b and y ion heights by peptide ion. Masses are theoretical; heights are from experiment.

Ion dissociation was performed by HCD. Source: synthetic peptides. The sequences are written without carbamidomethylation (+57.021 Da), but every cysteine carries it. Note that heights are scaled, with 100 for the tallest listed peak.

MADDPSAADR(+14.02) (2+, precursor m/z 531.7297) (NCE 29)
189.135  8 y1
203.085  29 b2
304.162  2 y2
315.664  18 y6(2+)
318.112  14 b3
373.177  4 y7(2+)
375.199  5 y3
433.139  17 b4
446.236  5 y4
533.268  12 y5
630.321  100 y6
745.348  20 y7
860.374  48 y8
931.412  25 y9

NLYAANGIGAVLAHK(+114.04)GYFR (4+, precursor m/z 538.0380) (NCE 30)
175.119  3 y1
228.134  13 b2
243.129  3 y3(2+)
322.187  2 y2
391.198  5 b3
402.224  1 y9(3+)
444.911  1 y11(3+)
461.238  8 y6(2+)
462.235  3 b4
485.251  1 y3
496.757  11 y7(2+)
533.272  3 b5
542.272  6 y4
553.299  16 y8(2+)
602.833  16 y9(2+)
638.352  8 y10(2+)
641.339  2 y17(3+)
666.862  100 y11(2+)
683.367  1 b14(2+)
704.336  14 b7
723.404  5 y12(2+)
751.915  7 y13(2+)
784.410  7 y5
808.936  5 y14(2+)
844.455  10 y15(2+)
879.974  2 y16(2+)
921.469  8 y6
992.506  8 y7
1105.590  4 y8

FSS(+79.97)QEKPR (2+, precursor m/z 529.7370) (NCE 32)
175.119  25 y1
235.108  20 b2
272.172  74 y2
329.188  16 y5(2+)
400.267  41 y3
412.687  13 y6(2+)
529.309  35 y4
657.368  100 y5
659.207  5 b5
824.366  11 y6

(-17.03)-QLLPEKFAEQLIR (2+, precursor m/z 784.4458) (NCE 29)
175.119  8 y1
288.203  3 y2
338.207  2 b3
401.287  2 y3
435.260  2 b4
502.798  11 y8(2+)
529.346  7 y4
564.303  1 b5
567.319  2 y9(2+)
615.846  100 y10(2+)
658.388  6 y5
672.388  10 y11(2+)
729.425  19 y6
839.466  4 b7
876.494  31 y7
1004.589  10 y8
1039.546  1 b9
1133.631  5 y9
1230.684  13 y10

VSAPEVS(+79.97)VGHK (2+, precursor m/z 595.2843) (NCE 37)
147.113  38 y1
187.108  61 b2
258.145  11 b3
284.172  43 y2
341.193  71 y3
440.262  38 y4
466.716  100 y8(2+)
607.260  19 y5
932.424  34 y8

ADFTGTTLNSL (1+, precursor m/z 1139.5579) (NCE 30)
219.134  41 y2
333.177  62 y3
334.140  50 b3
435.187  100 b4
446.261  28 y4
492.209  88 b5
547.309  31 y5
593.257  56 b6
694.304  47 b7
705.378  25 y7
807.388  50 b8
921.431  25 b9

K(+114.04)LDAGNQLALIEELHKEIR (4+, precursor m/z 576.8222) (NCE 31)
175.119  4 y1
228.138  2 y5(3+)
288.203  3 y2
300.161  2 b5(2+)
356.229  6 b2
357.182  11 b6(2+)
398.245  2 y6(2+)
417.246  4 y3
421.212  17 b7(2+)
427.250  3 y10(3+)
462.767  2 y7(2+)
471.256  4 b3
477.754  4 b8(2+)
513.272  2 b9(2+)
527.288  15 y8(2+)
542.293  4 b4
545.341  7 y4
583.830  36 y9(2+)
599.315  9 b5
640.372  51 y10(2+)
675.891  100 y11(2+)
682.399  10 y5
713.358  9 b6
732.433  25 y12(2+)
795.484  4 y6
796.462  4 y13(2+)
841.416  25 b7
924.526  4 y7
954.500  3 b8
1025.537  3 b9
1053.569  7 y8
1166.653  2 y9

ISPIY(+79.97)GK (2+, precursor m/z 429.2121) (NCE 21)
201.123  17 b2
329.154  100 y5(2+)
372.670  7 y6(2+)
447.164  3 y3
560.248  2 y4
657.301  31 y5
744.333  5 y6